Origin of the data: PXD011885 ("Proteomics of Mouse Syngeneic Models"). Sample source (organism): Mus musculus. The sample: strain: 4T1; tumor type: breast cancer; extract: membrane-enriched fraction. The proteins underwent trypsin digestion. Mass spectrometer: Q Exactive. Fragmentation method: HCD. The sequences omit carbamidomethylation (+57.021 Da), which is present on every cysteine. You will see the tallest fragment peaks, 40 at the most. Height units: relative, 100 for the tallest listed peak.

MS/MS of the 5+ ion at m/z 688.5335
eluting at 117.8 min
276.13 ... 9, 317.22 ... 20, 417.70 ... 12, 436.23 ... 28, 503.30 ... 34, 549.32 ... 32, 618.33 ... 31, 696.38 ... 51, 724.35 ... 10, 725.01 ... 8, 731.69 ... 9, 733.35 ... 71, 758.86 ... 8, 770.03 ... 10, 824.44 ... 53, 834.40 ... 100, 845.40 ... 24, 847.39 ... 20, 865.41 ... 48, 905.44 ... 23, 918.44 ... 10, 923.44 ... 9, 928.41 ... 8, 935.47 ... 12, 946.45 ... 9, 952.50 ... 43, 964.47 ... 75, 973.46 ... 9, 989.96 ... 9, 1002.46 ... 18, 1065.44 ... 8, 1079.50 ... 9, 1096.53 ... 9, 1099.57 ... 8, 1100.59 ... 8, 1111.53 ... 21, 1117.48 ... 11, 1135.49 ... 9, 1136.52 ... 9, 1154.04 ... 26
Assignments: 317.22 y3 | 503.30 y4 | 618.33 y5 | 733.35 y6 | 834.40 y7 | 417.70 y7++ | 905.44 y8 | 1135.49 y10 | 845.40 b22+++ | 1002.46 y9-H2O | 1117.48 y10-H2O
Top hit: NLSQILSDREEIAHHMQSTLDDATDDWGIK 60%
Measured neutral mass: 3437.631 Da